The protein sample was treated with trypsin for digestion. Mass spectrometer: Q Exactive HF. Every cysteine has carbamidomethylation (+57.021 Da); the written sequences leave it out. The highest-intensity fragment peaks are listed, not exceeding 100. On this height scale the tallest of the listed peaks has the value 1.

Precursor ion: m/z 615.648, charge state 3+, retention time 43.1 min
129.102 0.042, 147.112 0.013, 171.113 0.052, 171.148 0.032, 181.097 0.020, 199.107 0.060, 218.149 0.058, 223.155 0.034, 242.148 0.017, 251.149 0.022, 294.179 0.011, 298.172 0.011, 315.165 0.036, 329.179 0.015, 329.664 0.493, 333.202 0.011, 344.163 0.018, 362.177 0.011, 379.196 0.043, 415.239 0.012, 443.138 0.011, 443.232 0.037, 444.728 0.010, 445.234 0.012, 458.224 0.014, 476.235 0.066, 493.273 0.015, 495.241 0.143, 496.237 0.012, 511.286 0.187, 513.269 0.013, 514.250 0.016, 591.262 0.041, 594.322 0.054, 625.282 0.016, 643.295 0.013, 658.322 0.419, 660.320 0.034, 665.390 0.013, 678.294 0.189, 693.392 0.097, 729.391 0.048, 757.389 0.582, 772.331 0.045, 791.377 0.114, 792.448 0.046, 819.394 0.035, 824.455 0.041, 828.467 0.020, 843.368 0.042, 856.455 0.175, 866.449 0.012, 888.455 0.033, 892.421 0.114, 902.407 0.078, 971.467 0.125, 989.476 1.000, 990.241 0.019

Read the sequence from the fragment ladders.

The neutral mass is 1843.922 Da for the 3+ precursor at m/z 615.648.

y-ion series, C-terminus onward, starting at 19.018 (water plus a proton):
y1 147.112: +128.094 = K
y2 218.149: +71.037 = A
y4 476.235: +258.086 = a mass that would fit E + E
y5 591.262: +115.027 = D
y6 678.294: +87.032 = S
y7 791.377: +113.083 = L/I
y8 892.421: +101.044 = T
y9 989.476: +97.055 = P
Remaining mass between the last y ion and MH+: 855.45 = an unread stretch

Start at 1.007 (a proton) and follow the b series from the N-terminus:
b? 315.165: +314.158 = maybe K + W, or Q + W; order not shown
b? 511.286: +196.121 = maybe P + V; order not shown
b? 658.322: +147.036 = M(+15.99)
b? 757.389: +99.067 = V
b? 856.455: +99.066 = V

Together the steps give [314.158 Da][196.121 Da]M[+15.9949]VVPTLSD[258.086 Da]AK, with each open stretch written as its mass. Mass does not tell L from I, so L stands for either.

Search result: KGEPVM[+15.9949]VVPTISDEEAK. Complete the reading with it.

KGE weighs 314.159, for the gap of 314.158.
PV weighs 196.121, for the gap of 196.121.
EE weighs 258.085, for the gap of 258.086.
Its calculated mass is 1843.924 Da, and the precursor gives 1843.922.

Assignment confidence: 99%
Peaks accounted for: y1-H2O 129.10, y1 147.11, internal PT-CO 171.11, internal PT-H2O 181.10, internal PT 199.11, y2 218.15, b3 315.17, y3-H2O 329.18, b6++ 329.66, internal PVM[+15.9949] 344.16, b7++ 379.20, internal PVM[+15.9949]V 443.23, y4-H2O 458.22, y4 476.24, b5-H2O 493.27, y9++ 495.24, b5 511.29, internal PTISD 514.25, y5 591.26, b6-CH4SO 594.32, internal PTISDE 643.30, b6 658.32, y6 678.29, b7-CH4SO 693.39, a7 729.39, b7 757.39, y7 791.38, a8 828.47, b8 856.46, y8 892.42, y9-H2O 971.47, y9 989.48